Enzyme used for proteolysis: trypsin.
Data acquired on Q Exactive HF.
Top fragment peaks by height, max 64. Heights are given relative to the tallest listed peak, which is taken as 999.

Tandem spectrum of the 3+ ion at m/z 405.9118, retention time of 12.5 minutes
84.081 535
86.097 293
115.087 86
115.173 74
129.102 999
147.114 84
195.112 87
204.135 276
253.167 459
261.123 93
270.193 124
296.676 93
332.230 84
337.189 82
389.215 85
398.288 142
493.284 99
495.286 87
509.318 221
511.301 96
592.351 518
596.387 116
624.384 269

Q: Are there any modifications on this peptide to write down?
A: The answer is no.

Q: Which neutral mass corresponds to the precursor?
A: 1214.714 Da. Working: subtract the proton mass 1.00728 from the m/z, then multiply by 3.

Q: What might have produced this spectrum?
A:
1. IRKPEPYKGK | very strong, 99%

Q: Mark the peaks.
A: 147.114 is y1, 204.135 is y2, 332.230 is y3, 592.351 is y5, 296.676 is y5²⁺, 270.193 is b2, 398.288 is b3, 624.384 is b5, 129.102 is y1-H2O, 253.167 is b2-NH3, 596.387 is a5, 261.123 is int PY, 511.301 is int RKPE, 84.081 is K-NH3 immonium, 86.097 is L/I immonium

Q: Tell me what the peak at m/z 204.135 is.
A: The peak at m/z 204.135 is assigned to y2, which represents the last 2 residues (GK), charge 1+.

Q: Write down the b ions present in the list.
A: b2, b3 and b5.

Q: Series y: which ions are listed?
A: y1, y2, y3 and y5.